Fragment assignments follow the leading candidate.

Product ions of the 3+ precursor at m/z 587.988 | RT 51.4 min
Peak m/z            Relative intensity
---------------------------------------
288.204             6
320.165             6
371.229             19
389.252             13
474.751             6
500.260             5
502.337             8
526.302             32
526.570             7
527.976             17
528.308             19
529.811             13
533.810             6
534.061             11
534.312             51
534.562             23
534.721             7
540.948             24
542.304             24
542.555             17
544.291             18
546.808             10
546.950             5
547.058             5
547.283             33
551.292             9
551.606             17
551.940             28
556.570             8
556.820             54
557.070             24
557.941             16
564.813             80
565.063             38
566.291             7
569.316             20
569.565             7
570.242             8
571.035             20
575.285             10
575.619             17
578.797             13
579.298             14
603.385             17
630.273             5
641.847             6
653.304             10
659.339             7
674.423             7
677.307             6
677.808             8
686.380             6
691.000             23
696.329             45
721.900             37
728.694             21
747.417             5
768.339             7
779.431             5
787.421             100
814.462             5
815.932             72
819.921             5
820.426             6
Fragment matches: 320.165 is y3 +MGL | 814.462 is y8 | 474.751 is b9^2 | 686.380 is b13^2 | 721.900 is b14^2 +A | 787.421 is b15^2 +M | 815.932 is b16^2 +G
Top hit: SALQSHQPVARPVAMGL
Reliability: 0.45
Close rivals: nothing close
Observed mass: 1760.942 Da

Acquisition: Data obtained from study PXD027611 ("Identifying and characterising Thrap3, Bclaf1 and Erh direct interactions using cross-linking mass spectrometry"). The analysed material came from Mus musculus. Enzymatic digestion was performed using trypsin. Fragmentation: CID; instrument: Orbitrap Fusion Lumos.